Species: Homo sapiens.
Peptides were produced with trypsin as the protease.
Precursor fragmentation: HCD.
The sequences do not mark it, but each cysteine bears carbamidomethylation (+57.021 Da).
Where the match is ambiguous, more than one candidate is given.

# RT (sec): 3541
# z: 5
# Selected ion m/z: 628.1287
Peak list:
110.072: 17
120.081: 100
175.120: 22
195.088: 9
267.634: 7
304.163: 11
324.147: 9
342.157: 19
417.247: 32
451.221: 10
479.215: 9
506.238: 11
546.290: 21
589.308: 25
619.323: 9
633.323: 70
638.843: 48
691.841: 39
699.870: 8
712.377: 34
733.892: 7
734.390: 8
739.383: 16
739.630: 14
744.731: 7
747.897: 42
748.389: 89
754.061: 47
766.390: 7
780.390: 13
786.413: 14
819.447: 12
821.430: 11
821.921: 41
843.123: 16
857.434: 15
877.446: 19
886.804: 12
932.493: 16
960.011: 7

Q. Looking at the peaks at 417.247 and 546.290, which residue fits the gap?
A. They sit 129.043 apart, and that matches glutamate (E) (residue mass 129.043).

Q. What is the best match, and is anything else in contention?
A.
1) FGHHMAVLRGAVFAFLGRYEPFSEIER, probability 99%

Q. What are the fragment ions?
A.
120.081	immonium F
748.389	y12^2
633.323	y5
638.843	b12^2
754.061	b20^3
747.897	b14^2
821.921	y13^2
691.841	y11^2
712.377	b13^2
417.247	y3
589.308	b11^2
175.120	y1
546.290	y4
877.446	y7
342.157	b3
110.072	immonium H
739.383	b14-NH3^2
843.123	y22^3
932.493	y24^3
857.434	y14^2
786.413	b21^3
780.390	y6
886.804	y23^3
819.447	y21^3
821.430	b15^2
304.163	y2
506.238	int. GRYE
451.221	a4
324.147	b3-H2O
479.215	b4
195.088	int. GH